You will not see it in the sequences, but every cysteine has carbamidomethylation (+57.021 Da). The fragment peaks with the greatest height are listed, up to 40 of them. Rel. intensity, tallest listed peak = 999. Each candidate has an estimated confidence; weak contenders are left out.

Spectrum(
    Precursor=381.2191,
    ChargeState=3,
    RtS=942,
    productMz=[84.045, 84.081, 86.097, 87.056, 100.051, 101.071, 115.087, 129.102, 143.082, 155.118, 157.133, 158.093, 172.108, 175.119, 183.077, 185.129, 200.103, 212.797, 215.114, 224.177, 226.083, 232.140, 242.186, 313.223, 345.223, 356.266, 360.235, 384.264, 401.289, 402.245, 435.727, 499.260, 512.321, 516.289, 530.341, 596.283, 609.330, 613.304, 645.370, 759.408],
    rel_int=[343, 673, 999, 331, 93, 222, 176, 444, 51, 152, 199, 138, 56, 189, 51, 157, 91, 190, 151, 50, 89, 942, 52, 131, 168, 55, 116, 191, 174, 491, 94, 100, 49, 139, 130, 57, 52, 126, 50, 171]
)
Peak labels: 175.12 = y1, 232.14 = y2, 345.22 = y3, 402.25 = y4, 516.29 = y5, 242.19 = b2, 313.22 = b3, 384.26 = b4, 512.32 = b5, 158.09 = y1-NH3, 215.11 = y2-NH3, 499.26 = y5-NH3, 613.30 = y6-NH3, 224.18 = b2-H2O, 609.33 = b6-NH3, 356.27 = a4, 115.09 = internal AA-CO, 143.08 = internal AA, 157.13 = internal LA-CO, 172.11 = internal AQ-CO, 185.13 = internal LA, 200.10 = internal AQ, 84.05 = Imm-Q-NH3, 84.08 = Imm-K-NH3, 86.10 = Imm-L/I, 87.06 = Imm-N, 101.07 = Imm-Q
Putative peptide: KLAAQNNGIGR
Assignment confidence: secure
Modifications: none | Chemical formula: C47H84N18O15 | Precursor mass error: -0.8 ppm | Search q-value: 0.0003

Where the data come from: Source organism: Dreissena polymorpha. The sample was digested using trypsin. The mass spectrometer was Q Exactive HF.